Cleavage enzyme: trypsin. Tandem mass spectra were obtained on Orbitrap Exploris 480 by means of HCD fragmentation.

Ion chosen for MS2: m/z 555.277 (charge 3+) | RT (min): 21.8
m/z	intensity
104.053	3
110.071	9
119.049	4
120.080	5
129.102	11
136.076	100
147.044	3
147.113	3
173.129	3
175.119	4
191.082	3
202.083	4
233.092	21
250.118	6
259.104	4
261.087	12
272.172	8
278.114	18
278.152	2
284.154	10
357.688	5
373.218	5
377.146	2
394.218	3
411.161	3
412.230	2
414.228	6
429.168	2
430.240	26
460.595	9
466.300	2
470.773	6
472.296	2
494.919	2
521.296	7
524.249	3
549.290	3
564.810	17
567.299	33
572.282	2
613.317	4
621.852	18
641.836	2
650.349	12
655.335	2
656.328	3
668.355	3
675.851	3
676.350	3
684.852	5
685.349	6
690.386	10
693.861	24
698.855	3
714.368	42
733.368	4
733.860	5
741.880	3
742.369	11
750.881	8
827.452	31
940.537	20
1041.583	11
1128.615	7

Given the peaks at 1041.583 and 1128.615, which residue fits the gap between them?
With a residue mass of 87.032, serine (S) matches the gap of 87.032.

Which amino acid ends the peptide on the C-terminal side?
Residue: arginine (R).

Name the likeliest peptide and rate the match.
1. YNSGNSTLLFHGTPR (99%)

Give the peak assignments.
m/z 110.071: immonium H
m/z 120.080: immonium F
m/z 136.076: immonium Y
m/z 175.119: y1
m/z 202.083: internal NS
m/z 250.118: a2
m/z 259.104: internal NSG
m/z 261.087: b2-NH3
m/z 272.172: y2
m/z 278.114: b2
m/z 284.154: y5++
m/z 357.688: y6++
m/z 373.218: y3
m/z 412.230: y4-H2O
m/z 414.228: y7++
m/z 430.240: y4
m/z 470.773: y8++
m/z 521.296: y9++
m/z 549.290: y5-H2O
m/z 564.810: y10++
m/z 567.299: y5
m/z 613.317: y11-NH3++
m/z 641.836: y12-NH3++
m/z 650.349: y12++
m/z 684.852: y13-H2O++
m/z 685.349: y13-NH3++
m/z 693.861: y13++
m/z 714.368: y6
m/z 741.880: y14-H2O++
m/z 742.369: y14-NH3++
m/z 750.881: y14++
m/z 827.452: y7
m/z 940.537: y8
m/z 1041.583: y9
m/z 1128.615: y10

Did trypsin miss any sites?
No missed sites.

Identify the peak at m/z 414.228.
Ion y7++ is the peak at m/z 414.228: the last 7 residues (LFHGTPR), charge 2+.

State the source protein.
Type II and III secretion system protein (Amuc_1638, B2UM14), residues 426 to 440.

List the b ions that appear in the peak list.
b2.